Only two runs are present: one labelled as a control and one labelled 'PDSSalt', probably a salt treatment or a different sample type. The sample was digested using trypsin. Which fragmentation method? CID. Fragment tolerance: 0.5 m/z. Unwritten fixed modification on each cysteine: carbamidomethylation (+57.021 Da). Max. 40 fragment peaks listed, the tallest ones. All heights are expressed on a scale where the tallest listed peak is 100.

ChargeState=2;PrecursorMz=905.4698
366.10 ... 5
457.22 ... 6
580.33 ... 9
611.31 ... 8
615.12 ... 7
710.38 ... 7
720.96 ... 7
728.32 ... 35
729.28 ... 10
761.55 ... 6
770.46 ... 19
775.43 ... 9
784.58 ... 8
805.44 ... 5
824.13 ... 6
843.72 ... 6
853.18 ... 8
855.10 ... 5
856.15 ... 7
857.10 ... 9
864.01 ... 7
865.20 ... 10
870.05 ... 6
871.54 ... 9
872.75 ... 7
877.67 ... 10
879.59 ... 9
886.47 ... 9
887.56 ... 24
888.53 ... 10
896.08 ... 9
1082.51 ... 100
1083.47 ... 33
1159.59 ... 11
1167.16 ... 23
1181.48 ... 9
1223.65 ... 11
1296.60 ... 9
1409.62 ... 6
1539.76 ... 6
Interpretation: MVGILDVPPIGCTPGQR (very high)
Modifications: only the fixed ones
Molecular formula: C78H132N22O23S2
Calculated mass: 1808.9277 Da
Mass error: -1.5 ppm
Matched intensity: 46%
Marked peaks: 457.22 = y4 | 775.43 = y7 | 1082.51 = y10 | 1181.48 = y11 | 1296.60 = y12 | 1409.62 = y13 | 728.32 = b7 | 611.31 = b6-H2O | 710.38 = b7-H2O | 729.28 = b7 isotope | 1083.47 = y10 isotope